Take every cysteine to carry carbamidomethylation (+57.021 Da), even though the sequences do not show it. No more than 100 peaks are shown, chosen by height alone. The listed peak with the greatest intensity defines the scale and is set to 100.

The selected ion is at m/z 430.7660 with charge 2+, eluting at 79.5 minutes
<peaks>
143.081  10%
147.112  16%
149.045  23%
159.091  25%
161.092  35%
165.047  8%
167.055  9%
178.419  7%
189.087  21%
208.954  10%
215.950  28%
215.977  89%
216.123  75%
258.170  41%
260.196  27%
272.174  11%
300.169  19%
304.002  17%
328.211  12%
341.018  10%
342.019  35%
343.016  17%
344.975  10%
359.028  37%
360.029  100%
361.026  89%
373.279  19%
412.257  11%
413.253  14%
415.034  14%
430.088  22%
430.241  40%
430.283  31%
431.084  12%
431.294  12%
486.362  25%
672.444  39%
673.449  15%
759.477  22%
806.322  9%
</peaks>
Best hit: TSWLILK 99%
Calculated mass: 859.5167 Da
Error: +0.8 ppm
Cleavages seen: 6 of 6
Source protein: Actin binding LIM protein family member 2 (ABLIM2, F1N6Q2)
Taxon: Bos taurus
Observed mass: 859.517 Da
Fragment matches: 672.444 [y5], 161.092 [a2], 260.196 [y2], 159.091 [immonium W], 486.362 [y4], 759.477 [y6], 189.087 [b2], 373.279 [y3], 147.112 [y1], 673.449 [y5 isotope], 413.253 [int. WLI], 328.211 [y5-NH3++]

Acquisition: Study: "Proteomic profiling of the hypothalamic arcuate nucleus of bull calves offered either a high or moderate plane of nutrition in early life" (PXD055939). Sample from Bos taurus. Recorded for this sample: material: hypothalamic arcuate nucleus. The protease here was trypsin. Instrument = Q Exactive HF; fragmentation = HCD.